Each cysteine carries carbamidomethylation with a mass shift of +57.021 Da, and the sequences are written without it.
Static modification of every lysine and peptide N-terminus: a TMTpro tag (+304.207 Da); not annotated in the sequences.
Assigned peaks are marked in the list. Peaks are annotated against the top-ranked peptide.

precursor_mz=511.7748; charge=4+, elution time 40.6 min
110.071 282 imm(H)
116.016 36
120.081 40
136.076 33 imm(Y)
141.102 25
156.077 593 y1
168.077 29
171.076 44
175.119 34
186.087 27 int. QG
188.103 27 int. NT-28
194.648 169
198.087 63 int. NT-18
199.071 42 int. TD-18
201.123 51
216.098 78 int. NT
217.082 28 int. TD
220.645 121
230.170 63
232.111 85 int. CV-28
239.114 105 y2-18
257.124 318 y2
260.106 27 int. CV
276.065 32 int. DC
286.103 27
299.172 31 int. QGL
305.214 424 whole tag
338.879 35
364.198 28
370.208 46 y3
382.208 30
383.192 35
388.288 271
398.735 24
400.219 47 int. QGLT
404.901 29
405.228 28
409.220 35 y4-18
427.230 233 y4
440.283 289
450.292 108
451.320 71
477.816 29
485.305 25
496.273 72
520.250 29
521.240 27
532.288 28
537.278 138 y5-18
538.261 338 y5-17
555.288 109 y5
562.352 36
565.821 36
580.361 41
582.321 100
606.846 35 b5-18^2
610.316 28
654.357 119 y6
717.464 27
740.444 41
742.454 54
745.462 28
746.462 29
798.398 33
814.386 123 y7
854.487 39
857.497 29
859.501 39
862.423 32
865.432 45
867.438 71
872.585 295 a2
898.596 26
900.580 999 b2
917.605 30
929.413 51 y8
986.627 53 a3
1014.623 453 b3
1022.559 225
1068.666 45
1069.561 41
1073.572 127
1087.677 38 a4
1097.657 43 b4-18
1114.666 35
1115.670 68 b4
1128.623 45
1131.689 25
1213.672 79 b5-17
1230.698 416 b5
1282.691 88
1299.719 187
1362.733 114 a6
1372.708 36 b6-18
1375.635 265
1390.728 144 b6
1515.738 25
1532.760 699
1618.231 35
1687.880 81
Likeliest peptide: KYNTDCVQGLTH
Estimated confidence: almost certain, 99%
Chemical formula: C76[13C]14H144N20[15N]4O27S; Bond coverage: 10 of 11; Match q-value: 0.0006; Species: Rattus norvegicus

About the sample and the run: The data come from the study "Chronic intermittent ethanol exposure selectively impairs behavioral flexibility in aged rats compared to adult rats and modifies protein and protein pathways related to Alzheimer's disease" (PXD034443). Taxon: Rattus norvegicus. Recorded for this sample: material: hippocampus; time: young adult (8 weeks old at start); tmt mix: ethanol gavage and water gavage rats; fraction: 8. The proteins underwent trypsin digestion. Spectra from Q Exactive HF.